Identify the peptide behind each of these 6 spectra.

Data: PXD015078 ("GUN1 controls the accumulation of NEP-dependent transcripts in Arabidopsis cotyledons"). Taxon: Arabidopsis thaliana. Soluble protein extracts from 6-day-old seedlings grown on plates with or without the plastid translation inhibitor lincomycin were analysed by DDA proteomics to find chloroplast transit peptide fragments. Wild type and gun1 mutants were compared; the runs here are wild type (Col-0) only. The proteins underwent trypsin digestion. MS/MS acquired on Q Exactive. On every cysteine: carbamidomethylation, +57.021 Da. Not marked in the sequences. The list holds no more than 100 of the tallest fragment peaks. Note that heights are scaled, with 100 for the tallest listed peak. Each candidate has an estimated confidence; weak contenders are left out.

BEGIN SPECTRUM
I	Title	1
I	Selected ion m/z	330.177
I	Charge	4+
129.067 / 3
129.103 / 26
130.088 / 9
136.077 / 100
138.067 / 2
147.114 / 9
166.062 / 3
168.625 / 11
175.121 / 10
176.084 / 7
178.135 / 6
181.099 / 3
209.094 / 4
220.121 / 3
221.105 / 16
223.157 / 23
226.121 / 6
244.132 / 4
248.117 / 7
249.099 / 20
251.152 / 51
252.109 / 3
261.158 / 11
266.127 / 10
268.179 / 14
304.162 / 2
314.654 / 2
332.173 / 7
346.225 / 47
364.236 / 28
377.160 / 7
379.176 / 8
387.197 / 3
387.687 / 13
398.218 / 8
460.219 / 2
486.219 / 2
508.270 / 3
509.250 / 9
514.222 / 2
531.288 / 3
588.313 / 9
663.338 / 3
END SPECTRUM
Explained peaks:
ion	m/z
Imm-Y	136.077
b2+	251.152
b3-H2O+	346.225
b3+	364.236
y1-H2O+	129.103
a2+	223.157
y6-NH3++	387.687
y2+	261.158
QH internal	266.127
y4-NH3+	509.250
y1-NH3+	130.088
y1+	147.114
y3+	398.218
y5++	332.173
y2-NH3+	244.132
y5+	663.338
y4-H2O+	508.270
HN internal	252.109
Best hit: HLIYQHQHNK
Posterior probability: 99%
Mods: none
Elemental formula: C59H88N20O15
Calculated mass: 1316.6738 Da
Cleavages seen: 6 of 9
Order not shown by the fragments: H1-L2, Y4-Q5, H6-Q7

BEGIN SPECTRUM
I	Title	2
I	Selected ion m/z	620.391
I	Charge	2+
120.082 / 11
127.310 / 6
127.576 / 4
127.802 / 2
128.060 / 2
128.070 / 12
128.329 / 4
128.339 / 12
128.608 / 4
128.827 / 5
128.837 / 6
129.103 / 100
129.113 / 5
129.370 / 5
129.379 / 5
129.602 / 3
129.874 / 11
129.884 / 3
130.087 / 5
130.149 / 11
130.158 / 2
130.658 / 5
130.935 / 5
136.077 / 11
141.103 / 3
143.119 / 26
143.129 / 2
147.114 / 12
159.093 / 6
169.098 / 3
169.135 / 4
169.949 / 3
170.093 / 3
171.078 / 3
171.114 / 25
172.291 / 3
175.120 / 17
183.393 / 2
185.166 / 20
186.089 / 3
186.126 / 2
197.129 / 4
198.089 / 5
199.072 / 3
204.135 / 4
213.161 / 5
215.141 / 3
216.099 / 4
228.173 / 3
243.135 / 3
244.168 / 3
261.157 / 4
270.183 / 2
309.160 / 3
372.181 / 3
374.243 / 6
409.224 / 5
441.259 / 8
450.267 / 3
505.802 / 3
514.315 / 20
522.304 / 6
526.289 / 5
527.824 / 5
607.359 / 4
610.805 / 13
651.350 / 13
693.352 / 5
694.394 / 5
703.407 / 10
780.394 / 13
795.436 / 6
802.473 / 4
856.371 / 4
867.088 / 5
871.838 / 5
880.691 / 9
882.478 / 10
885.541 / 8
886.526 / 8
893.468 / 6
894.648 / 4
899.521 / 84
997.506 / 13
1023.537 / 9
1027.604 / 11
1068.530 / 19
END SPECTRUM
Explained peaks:
ion	m/z
y1-H2O+	129.103
y9+	899.521
a2+	185.166
y10++	514.315
y1+	147.114
y7+	703.407
y9-H2O++	441.259
y4+	374.243
y1-NH3+	130.087
b2+	213.161
PVSLE internal	526.289
y8+	802.473
y2+	204.135
y3+	261.157
y10-NH3++	505.802
y9++	450.267
y2-H2O+	186.126
Best hit: LVKPVSLELGGK
Posterior probability: 99%
Mods: none
Elemental formula: C57H102N14O16
Calculated mass: 1238.7598 Da
Cleavages seen: 8 of 11
Order not shown by the fragments: L1-V2, S6-E8

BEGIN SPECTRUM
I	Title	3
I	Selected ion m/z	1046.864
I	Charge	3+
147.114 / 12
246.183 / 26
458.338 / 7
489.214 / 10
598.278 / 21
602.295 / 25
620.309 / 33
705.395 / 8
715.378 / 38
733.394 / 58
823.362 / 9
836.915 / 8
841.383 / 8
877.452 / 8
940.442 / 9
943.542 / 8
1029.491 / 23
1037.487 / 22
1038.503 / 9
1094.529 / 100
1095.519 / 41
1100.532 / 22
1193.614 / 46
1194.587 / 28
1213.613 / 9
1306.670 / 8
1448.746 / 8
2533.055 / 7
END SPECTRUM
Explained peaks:
ion	m/z
y9+	1094.529
b8+	733.394
y10+	1193.614
b8-H2O+	715.378
b7+	620.309
y24-H2O++	1194.587
y2+	246.183
b7-H2O+	602.295
y8+	1037.487
y1+	147.114
b6-H2O+	489.214
a8+	705.395
y13+	1448.746
y7+	877.452
y11+	1306.670
b10+	943.542
y4+	458.338
Best hit: SGASGFLLPLSGGADSSSVAAIVGCMCQLVVK
Posterior probability: 90%
Mods: only the fixed ones
Elemental formula: C134H224N36O44S3
Calculated mass: 3137.5559 Da
Cleavages seen: 12 of 31
Order not shown by the fragments: S1-L7, P9-L10, S11-V19, M26-Q28, L29-V30

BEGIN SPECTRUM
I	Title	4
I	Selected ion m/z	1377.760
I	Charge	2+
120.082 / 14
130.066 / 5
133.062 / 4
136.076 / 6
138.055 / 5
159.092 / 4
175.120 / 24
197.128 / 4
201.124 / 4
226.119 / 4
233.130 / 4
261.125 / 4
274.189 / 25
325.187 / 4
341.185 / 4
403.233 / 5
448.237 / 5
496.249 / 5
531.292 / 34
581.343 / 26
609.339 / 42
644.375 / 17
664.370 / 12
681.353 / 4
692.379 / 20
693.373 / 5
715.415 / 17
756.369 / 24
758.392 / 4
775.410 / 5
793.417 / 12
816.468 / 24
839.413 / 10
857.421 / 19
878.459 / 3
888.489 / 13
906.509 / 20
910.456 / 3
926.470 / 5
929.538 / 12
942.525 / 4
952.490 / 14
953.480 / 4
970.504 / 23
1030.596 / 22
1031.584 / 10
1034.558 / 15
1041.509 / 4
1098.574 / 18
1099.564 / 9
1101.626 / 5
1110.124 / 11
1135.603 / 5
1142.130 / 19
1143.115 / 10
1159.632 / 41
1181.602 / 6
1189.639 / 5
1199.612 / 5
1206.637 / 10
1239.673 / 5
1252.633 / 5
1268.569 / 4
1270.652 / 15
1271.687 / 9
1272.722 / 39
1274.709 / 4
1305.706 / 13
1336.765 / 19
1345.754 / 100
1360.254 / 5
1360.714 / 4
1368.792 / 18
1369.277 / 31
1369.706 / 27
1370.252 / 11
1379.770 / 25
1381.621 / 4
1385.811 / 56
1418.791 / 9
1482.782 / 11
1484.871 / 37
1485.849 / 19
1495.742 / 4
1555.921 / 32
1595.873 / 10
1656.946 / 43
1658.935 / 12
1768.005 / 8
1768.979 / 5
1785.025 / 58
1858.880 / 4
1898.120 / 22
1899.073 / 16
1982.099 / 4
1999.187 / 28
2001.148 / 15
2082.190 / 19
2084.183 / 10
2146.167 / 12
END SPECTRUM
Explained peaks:
ion	m/z
y17+	1785.025
y13+	1385.811
y16+	1656.946
b6+	609.339
y11+	1159.632
y12+	1272.722
y14+	1484.871
y5+	531.292
y15+	1555.921
b13+	1369.706
a6+	581.343
y2+	274.189
y8+	816.468
y1+	175.120
b7+	756.369
b9+	970.504
y18+	1898.120
y10+	1030.596
b9-CH4SO+	906.509
b7-CH4SO+	692.379
y20-CH4SO+	2082.190
y21++	1142.130
b8+	857.421
b10+	1098.574
y13-NH3+	1368.792
y6+	644.375
y7+	715.415
b12+	1270.652
b9-H2O+	952.490
y9+	929.538
y20+	2146.167
b14+	1482.782
y21-CH4SO++	1110.124
b15+	1595.873
b8-H2O+	839.413
y17-NH3+	1768.005
b11-H2O+	1181.602
y3+	403.233
b12-H2O+	1252.633
b11+	1199.612
y19-NH3+	1982.099
b4-H2O+	341.185
b2-H2O+	197.128
SL internal	201.124
Best hit: ITGSLHM[Oxidation]TIQTAVLIETLTALGAEVR
Posterior probability: 99%
Mods: oxidation on M7
Elemental formula: C120H208N32O39S
Calculated mass: 2753.4997 Da
Cleavages seen: 20 of 25
Order not shown by the fragments: I1-L5, G22-A23

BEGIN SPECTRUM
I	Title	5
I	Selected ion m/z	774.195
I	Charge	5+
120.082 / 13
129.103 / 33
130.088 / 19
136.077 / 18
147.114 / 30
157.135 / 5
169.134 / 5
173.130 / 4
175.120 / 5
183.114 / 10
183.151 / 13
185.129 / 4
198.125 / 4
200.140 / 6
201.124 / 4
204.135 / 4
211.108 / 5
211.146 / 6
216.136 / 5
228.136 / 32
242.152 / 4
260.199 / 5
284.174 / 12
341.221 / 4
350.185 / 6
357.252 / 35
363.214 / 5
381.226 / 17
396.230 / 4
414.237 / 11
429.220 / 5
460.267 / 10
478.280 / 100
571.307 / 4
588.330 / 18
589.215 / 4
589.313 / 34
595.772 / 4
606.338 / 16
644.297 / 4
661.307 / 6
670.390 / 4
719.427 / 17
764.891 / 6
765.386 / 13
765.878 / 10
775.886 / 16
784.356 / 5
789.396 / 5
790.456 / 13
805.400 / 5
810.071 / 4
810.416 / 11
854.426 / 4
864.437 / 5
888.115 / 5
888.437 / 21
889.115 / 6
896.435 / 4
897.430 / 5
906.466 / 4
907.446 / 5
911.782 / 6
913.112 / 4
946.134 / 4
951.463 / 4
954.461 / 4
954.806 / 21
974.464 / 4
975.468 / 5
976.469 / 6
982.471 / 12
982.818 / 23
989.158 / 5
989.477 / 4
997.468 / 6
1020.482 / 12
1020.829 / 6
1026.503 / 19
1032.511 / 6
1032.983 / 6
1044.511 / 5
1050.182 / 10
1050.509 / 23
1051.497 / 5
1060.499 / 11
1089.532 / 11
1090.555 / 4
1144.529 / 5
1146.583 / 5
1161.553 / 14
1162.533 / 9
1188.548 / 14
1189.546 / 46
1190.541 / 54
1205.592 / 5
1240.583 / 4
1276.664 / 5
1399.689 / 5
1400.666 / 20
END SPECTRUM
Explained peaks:
ion	m/z
y4+	478.280
y5-NH3+	589.313
y1-H2O+	129.103
b2+	228.136
y1+	147.114
b30+++ isotope	1050.509
b27+++	954.806
b29+++	1026.503
y1-NH3+	130.088
Imm-Y	136.077
y3+	381.226
y6+	719.427
y5+	606.338
y7+	790.456
y2+	284.174
b21++	1089.532
b9-H2O++	460.267
LS-H2O internal	183.114
b30+++	1050.182
a2+	200.140
b26+++	911.782
b19++	997.468
y26-NH3++	1399.689
y3-H2O+	363.214
b2-NH3+	211.108
SK internal	216.136
b25+++	888.115
y12+	1276.664
LA-CO internal	157.135
b24+++	864.437
b23-H2O++	1205.592
b23+++	810.071
SK-H2O internal	198.125
b6+	670.390
LS internal	201.124
LA internal	185.129
LQ internal	242.152
b3+	341.221
LS-CO internal	173.130
Best hit: LNLNSKPVADCLSSGHGNELALHYAAETNALQPPHK
Posterior probability: 90%
Mods: only the fixed ones
Elemental formula: C167H264N50O54S
Calculated mass: 3865.9170 Da
Cleavages seen: 17 of 35
Order not shown by the fragments: L1-N2, N4-K6, P7-E19, L20-A21, L22-H23, T28-N29

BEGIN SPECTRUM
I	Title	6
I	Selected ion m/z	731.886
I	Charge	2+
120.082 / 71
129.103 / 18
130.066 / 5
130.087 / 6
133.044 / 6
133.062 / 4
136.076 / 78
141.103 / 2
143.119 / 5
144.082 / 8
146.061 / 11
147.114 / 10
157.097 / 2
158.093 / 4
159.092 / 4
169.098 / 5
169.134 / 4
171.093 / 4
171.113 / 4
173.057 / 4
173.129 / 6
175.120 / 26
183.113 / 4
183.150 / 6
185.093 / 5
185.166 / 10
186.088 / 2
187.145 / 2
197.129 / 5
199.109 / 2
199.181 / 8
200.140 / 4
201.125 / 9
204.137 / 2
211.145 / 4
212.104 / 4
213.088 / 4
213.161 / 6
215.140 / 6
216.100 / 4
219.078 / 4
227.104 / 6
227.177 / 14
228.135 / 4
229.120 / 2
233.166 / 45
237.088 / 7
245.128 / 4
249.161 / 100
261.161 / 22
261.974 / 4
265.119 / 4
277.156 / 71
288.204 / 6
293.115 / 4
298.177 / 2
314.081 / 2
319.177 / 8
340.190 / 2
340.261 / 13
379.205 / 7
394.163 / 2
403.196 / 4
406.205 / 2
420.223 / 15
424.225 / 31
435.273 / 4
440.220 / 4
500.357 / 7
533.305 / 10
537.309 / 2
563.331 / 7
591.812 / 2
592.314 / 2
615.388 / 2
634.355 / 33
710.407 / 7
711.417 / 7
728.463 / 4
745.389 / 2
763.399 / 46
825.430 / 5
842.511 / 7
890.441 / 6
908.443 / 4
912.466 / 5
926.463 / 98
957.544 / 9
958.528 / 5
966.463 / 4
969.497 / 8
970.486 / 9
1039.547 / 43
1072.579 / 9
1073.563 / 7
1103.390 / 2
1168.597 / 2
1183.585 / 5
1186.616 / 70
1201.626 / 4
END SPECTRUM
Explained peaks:
ion	m/z
a2+	249.161
y8+	926.463
Imm-Y	136.076
b2+	277.156
Imm-F	120.082
y10+	1186.616
y7+	763.399
IF-CO internal	233.166
y9+	1039.547
y6+	634.355
b3+	424.225
y1+	175.120
IF internal	261.161
y4+	420.223
y5+	533.305
y3+	319.177
TI internal	215.140
TI-H2O internal	197.129
y8-H2O+	908.443
YE-CO internal	265.119
b10+	1201.626
y1-NH3+	158.093
YE internal	293.115
y2-NH3+	245.128
y4-NH3+	403.196
y7-H2O+	745.389
TI-CO internal	187.145
y10-H2O+	1168.597
YET internal	394.163
b4+	537.309
Best hit: YIFLYETITGSR
Posterior probability: 99%
Mods: none
Elemental formula: C69H103N15O20
Calculated mass: 1461.7504 Da
Cleavages seen: 10 of 11
Order not shown by the fragments: Y1-I2